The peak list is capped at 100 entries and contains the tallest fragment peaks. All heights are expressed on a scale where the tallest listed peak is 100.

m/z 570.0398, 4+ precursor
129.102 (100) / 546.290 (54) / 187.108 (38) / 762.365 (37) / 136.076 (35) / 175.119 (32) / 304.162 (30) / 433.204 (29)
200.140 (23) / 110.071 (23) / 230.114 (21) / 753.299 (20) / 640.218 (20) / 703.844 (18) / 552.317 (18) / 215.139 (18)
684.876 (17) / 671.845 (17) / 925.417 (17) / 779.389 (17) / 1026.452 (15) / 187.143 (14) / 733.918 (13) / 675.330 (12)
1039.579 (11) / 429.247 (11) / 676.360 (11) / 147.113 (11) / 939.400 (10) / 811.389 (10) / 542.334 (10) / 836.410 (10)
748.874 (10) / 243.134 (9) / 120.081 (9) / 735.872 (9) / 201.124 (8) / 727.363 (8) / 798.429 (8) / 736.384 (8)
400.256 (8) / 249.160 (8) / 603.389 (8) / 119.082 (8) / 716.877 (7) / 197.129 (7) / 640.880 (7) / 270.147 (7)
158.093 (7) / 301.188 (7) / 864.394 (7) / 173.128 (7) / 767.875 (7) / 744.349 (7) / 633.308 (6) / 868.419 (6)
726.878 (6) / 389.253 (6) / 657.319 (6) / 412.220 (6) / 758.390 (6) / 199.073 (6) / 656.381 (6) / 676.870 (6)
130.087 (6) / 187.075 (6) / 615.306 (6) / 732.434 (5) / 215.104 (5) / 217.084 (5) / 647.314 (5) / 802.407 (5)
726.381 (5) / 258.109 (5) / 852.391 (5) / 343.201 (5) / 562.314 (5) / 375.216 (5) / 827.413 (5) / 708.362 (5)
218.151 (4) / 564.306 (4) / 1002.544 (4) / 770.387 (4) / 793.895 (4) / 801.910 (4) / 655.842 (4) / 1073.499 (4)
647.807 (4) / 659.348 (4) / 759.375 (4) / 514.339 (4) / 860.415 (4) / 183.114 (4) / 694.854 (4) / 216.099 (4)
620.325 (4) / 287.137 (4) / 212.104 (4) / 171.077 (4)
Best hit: AKTQINSQLRPMM[Oxidation]SELEER
Confidence: 95%
Mods: oxidation on M13
Explained intensity: 39%
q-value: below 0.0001
Protein: Laminin subunit gamma-2 (LAMC2, Q13753)
Location: 1130-1148
Protein's organism: Homo sapiens
Precursor neutral mass: 2276.130 Da
Residues the ladder does not order: A1-K2, L9-M12
Labelled peaks: y1 at 175.119 | y2 at 304.162 | y3 at 433.204 | y4 at 546.290 | y5 at 675.330 | y6 at 762.365 | y11^2 at 703.844 | y12^2 at 767.875 | y13^2 at 811.389 | y14^2 at 868.419 | b2 at 200.140 | b3 at 301.188 | b4 at 429.247 | b5 at 542.334 | b12^2 at 684.876 | b13^2 at 758.390 | b14^2 at 801.910 | y1-NH3 at 158.093 | y2-NH3 at 287.137 | y5-H2O at 657.319 | y6-H2O at 744.349 | y9-CH4SO at 1073.499 | y11-CH4SO^2 at 671.845 | y12-CH4SO^2 at 735.872 | y13-CH4SO^2 at 779.389 | y14-CH4SO^2 at 836.410 | b2-NH3 at 183.114 | b4-NH3 at 412.220 | b7-NH3 at 726.381 | b10-NH3^2 at 562.314 | b12-NH3^2 at 676.360 | a5 at 514.339 | int(TQI) at 343.201 | b14^2 iso1 at 802.407

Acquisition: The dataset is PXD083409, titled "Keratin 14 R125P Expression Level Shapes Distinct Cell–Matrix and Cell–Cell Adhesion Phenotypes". Sample from Homo sapiens. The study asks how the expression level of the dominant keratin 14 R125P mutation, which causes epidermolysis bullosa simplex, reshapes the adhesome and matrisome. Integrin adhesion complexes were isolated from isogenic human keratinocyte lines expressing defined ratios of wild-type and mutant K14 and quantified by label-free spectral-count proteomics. The sample: material: integrin adhesion complexes from keratinocytes; time: 72 h culture; extract: DTBP-crosslinked integrin adhesion complex isolation, in-gel trypsin digestion. Digestion protease: trypsin. Mass spectrometer used: Q Exactive HF.